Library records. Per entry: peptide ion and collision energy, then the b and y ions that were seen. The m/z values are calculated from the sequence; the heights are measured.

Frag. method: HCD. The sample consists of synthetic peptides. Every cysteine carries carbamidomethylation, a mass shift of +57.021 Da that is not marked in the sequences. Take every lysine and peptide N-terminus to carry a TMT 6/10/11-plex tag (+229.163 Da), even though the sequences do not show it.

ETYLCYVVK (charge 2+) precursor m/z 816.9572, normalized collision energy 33
[359.213,58] (b1)
[376.276,100] (y1)
[460.260,39] (b2)
[475.344,60] (y2)
[574.413,30] (y3)
[623.324,45] (b3)
[736.408,41] (b4)
[737.476,26] (y4)
[896.439,27] (b5)
[897.507,35] (y5)
[1010.591,19] (y6)
[1059.502,26] (b6)
[1158.570,27] (b7)
[1173.654,12] (y7)
[1257.639,17] (b8)
[1274.702,14] (y8)

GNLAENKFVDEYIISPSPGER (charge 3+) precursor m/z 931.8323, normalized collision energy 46
[175.119,80] (y1)
[181.095,3] (y3 2+)
[287.192,45] (b1)
[304.162,3] (y2)
[401.235,100] (b2)
[458.236,50] (y4)
[514.319,58] (b3)
[545.268,7] (y5)
[585.356,45] (b4)
[593.353,30] (b7 2+)
[642.321,34] (y6)
[666.887,12] (b8 2+)
[714.398,32] (b5)
[716.422,13] (b9 2+)
[729.353,20] (y7)
[773.935,44] (b10 2+)
[828.441,20] (b6)
[838.456,19] (b11 2+)
[842.437,16] (y8)
[955.521,6] (y9)
[1118.584,9] (y10)
[1247.627,12] (y11)

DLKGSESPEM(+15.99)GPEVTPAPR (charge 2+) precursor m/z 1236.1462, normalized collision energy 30
[175.119,4] (y1)
[272.172,10] (y2)
[345.197,13] (b1)
[440.262,24] (y4)
[458.281,5] (b2)
[541.309,13] (y5)
[640.378,18] (y6)
[815.539,26] (b3)
[866.473,8] (y8)
[872.561,6] (b4)
[923.495,12] (y9)
[965.995,5] (b14 2+)
[1007.509,13] (y17 2+)
[1016.519,9] (b15 2+)
[1064.051,100] (y18 2+)
[1070.530,5] (y10)
[1088.635,31] (b6)
[1100.564,4] (b17 2+)
[1175.667,19] (b7)
[1296.625,8] (y12)
[1383.657,15] (y13)
[1401.763,15] (b9)
[1656.753,7] (y16)